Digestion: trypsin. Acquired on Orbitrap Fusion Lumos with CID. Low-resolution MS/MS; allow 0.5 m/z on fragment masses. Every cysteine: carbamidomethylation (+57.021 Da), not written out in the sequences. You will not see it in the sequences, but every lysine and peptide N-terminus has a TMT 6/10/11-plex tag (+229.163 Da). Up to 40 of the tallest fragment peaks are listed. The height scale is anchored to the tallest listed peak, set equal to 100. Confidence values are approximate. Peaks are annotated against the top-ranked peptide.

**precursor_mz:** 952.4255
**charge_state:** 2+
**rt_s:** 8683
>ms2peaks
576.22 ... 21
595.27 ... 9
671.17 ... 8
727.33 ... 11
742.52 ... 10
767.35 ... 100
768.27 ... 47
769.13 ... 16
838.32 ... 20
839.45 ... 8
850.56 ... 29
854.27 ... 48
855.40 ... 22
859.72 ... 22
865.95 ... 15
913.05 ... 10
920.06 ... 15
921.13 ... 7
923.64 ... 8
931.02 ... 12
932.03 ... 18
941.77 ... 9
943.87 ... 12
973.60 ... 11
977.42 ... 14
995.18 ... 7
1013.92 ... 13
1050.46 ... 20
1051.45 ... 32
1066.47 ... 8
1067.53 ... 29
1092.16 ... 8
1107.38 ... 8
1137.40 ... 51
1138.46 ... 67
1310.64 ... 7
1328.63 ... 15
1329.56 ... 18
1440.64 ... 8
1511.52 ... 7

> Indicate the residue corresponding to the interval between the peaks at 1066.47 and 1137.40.
The spacing of 70.93 matches alanine (A), whose residue mass is 71.04.

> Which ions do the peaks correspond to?
576.22: y(4)
854.27: y(6) +YD
1066.47: y(8) +PD
1137.40: y(9) +A
1440.64: y(12) +MGD
1511.52: y(13) +A
595.27: b(3) +YAM
767.35: b(5) +GD
838.32: b(6) +A
1050.46: b(8) +PD
1328.63: b(10) +YD
850.56: b(13) 2+ +RSQ
1310.64: b(10)-H2O
768.27: b(5) isotope
839.45: b(6) isotope
855.40: y(6) isotope

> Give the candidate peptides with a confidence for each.
YAMGDAPDYDRSQW (firm)

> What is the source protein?
Glutathione S-transferase Mu 1 (Gstm1, P04905), residues 33 to 46 (shared; other genes: 4).

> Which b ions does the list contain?
b3, b5, b6, b8, b10 and b13.

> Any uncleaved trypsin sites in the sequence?
1 missed: after R11.

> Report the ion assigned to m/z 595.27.
It is b(3) at m/z 595.27: the first 3 residues (YAM), charge 1+.